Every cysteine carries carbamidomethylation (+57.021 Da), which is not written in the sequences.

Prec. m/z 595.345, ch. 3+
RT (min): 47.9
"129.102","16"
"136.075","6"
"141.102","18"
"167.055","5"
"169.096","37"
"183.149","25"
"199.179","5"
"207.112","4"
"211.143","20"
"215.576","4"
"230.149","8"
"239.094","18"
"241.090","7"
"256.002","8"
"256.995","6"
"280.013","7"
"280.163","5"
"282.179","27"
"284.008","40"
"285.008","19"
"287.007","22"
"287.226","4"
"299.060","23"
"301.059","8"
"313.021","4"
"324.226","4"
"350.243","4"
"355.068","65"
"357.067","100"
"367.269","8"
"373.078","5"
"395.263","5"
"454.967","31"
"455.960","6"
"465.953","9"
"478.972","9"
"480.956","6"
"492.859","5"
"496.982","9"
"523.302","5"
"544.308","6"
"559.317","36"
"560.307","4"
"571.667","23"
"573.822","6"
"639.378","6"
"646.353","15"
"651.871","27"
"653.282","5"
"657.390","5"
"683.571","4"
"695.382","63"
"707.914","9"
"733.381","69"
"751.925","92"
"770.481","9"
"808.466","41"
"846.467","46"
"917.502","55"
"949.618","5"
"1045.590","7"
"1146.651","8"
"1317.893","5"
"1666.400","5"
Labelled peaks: 559.317 = y5; 280.163 = y5++; 646.353 = y6; 733.381 = y7; 846.467 = y8; 917.502 = y9; 1045.590 = y10; 523.302 = y10++; 1146.651 = y11; 573.822 = y11++; 651.871 = y13++; 695.382 = y14++; 751.925 = y15++; 808.466 = y16++; 571.667 = y17+++; 169.096 = b2; 282.179 = b3; 395.263 = b4; 141.102 = a2; 367.269 = a4; 183.149 = int(PI-CO); 211.143 = int(PI); 230.149 = int(TK); 324.226 = int(PII)
Hits:
  APIISGVTKAISSPTVSR, very high
Chemical formula: C78H138N22O25 | Protein match: Tubulin polymerization-promoting protein (TPPP, O94811) | Organism: Homo sapiens | Observed mass: 1783.013 Da | Order not fixed by the main ion series: G6-V7, P14-R18

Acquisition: Species: Homo sapiens. The enzyme used for digestion was trypsin. Fragmentation was carried out by HCD.